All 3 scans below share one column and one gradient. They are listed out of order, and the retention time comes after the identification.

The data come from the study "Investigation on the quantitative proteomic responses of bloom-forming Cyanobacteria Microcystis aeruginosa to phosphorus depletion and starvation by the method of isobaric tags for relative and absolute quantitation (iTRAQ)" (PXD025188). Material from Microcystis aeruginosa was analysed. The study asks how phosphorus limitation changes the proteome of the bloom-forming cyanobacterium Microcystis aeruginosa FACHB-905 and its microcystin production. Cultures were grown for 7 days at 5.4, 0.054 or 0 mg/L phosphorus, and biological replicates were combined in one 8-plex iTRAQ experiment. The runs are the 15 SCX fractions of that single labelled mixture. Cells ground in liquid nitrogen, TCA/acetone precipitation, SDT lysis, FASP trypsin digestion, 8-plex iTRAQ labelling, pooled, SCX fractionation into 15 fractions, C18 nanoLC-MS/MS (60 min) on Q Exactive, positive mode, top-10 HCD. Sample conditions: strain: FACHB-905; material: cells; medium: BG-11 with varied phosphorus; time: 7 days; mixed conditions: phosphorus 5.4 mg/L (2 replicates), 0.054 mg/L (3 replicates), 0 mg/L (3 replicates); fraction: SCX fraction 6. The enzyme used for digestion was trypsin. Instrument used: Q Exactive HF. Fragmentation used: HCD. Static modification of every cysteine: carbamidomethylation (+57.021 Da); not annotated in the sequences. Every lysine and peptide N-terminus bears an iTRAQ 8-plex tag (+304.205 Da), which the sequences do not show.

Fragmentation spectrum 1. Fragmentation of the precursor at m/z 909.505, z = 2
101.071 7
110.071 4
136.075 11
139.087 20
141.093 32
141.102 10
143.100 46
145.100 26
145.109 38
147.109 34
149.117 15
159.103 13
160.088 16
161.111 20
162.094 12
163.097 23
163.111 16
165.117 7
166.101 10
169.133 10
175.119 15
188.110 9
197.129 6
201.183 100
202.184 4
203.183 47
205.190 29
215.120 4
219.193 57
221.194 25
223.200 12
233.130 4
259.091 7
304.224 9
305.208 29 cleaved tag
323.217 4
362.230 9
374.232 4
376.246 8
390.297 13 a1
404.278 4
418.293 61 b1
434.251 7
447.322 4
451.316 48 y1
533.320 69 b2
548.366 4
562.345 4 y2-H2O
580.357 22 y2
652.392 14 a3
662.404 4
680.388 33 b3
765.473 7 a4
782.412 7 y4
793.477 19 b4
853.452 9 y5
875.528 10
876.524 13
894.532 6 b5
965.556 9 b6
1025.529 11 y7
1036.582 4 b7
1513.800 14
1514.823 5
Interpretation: LDFITAASDQ[+0.9840]K
Confidence: very high
Retention time: 35.4 min

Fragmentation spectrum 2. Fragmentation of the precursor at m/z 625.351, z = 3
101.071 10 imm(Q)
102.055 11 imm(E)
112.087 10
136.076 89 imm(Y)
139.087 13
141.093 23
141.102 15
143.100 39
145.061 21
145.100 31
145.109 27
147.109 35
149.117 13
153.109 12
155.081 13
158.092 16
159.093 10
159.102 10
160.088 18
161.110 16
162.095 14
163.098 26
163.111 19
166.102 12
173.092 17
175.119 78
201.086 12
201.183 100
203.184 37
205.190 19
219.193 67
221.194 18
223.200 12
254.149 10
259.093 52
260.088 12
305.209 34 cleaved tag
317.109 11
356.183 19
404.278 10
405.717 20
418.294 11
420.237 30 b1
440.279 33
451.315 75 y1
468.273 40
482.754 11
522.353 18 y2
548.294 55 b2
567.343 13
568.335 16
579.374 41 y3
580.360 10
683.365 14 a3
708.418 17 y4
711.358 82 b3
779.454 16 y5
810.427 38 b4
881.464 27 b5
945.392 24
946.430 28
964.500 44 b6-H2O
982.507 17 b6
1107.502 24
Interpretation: N[+0.9840]QYVATLAEGAK
Confidence: very high
Retention time: 28.2 min

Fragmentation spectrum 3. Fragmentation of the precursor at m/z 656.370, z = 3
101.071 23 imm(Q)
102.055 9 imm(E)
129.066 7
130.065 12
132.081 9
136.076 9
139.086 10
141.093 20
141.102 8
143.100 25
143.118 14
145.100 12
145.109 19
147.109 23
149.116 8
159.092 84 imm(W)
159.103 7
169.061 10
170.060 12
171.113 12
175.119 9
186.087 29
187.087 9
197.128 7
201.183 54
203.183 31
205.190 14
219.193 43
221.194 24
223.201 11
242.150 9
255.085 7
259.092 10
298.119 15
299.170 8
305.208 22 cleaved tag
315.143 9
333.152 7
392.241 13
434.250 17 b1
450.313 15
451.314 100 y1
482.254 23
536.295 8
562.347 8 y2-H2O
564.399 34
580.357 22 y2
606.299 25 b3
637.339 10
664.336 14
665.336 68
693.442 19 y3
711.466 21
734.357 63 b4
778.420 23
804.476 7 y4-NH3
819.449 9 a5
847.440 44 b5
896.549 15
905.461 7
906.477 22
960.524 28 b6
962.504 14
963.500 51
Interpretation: EGN[+0.9840]QILWQLEK
Confidence: high
Retention time: 35.7 min